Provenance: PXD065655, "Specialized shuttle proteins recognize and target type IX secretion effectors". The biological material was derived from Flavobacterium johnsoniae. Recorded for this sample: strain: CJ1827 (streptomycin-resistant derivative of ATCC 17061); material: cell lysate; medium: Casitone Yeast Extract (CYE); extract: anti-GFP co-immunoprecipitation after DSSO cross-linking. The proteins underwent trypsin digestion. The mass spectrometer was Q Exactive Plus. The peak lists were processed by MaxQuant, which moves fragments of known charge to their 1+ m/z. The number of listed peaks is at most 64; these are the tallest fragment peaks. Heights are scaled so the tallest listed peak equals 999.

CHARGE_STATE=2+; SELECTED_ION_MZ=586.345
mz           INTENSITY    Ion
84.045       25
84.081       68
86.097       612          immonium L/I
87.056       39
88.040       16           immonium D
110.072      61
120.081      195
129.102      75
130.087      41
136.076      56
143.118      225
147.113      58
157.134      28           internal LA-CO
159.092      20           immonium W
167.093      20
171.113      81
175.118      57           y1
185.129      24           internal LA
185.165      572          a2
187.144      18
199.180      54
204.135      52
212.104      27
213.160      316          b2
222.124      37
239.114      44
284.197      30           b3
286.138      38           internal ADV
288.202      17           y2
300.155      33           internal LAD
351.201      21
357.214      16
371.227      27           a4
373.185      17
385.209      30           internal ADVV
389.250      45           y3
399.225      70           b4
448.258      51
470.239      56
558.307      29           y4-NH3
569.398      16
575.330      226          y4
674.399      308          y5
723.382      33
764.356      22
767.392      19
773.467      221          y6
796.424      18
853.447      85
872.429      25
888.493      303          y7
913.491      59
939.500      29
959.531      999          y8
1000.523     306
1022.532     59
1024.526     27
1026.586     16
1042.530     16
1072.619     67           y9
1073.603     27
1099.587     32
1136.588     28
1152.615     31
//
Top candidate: VLADVVWTIR [0.99]
Chemical formula: C55H90N14O14 | Calculated mass: 1170.6761 Da | Bond coverage: 9 of 9